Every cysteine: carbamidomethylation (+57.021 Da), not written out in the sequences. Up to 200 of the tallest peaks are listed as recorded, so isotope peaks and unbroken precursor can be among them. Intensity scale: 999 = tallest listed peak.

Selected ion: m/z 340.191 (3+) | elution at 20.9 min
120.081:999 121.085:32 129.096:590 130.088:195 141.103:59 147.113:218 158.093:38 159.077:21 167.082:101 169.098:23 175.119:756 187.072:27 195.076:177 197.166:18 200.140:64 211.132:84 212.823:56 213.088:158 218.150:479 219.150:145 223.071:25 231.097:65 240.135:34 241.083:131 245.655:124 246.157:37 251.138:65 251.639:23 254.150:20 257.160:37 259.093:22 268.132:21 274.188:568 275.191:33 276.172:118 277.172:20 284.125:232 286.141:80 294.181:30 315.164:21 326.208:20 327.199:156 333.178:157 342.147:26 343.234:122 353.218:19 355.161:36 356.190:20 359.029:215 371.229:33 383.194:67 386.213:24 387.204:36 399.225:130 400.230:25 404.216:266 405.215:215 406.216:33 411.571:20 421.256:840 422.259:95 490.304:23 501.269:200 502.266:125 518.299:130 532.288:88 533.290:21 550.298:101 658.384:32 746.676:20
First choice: FKELPADAK (confidence 99%)
PTMs: none
Elemental formula: C47H75N11O14
Share of listed intensity explained: 36%
Bond coverage: 6 of 8
Precursor neutral mass: 1017.551 Da
Residues the ladder does not order: F1-K2, E3-L4
Peaks accounted for: [(120.08, "immonium F"), (121.09, "immonium F isotope"), (130.09, "y1-NH3+"), (147.11, "y1+"), (200.14, "y2-H2O+"), (218.15, "y2+"), (251.14, "y5++"), (251.64, "y5++ isotope"), (276.17, "b2+"), (277.17, "b2+ isotope"), (284.13, "internal-PAD"), (315.16, "y3-H2O+"), (333.18, "y3+"), (353.22, "internal-KEL-H2O"), (355.16, "internal-PADA"), (371.23, "internal-KEL"), (387.20, "b3-H2O+"), (404.22, "y4+"), (490.30, "a4+"), (501.27, "y5+"), (518.30, "b4+")]

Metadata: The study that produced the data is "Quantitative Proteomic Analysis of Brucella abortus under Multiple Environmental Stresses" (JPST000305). Organism(s): Brucella abortus. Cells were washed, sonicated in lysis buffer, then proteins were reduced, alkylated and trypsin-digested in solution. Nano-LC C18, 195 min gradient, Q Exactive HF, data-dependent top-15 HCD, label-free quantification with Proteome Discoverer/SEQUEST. The sample: strain: 104-M; material: cells. Proteins were cut into peptides with trypsin.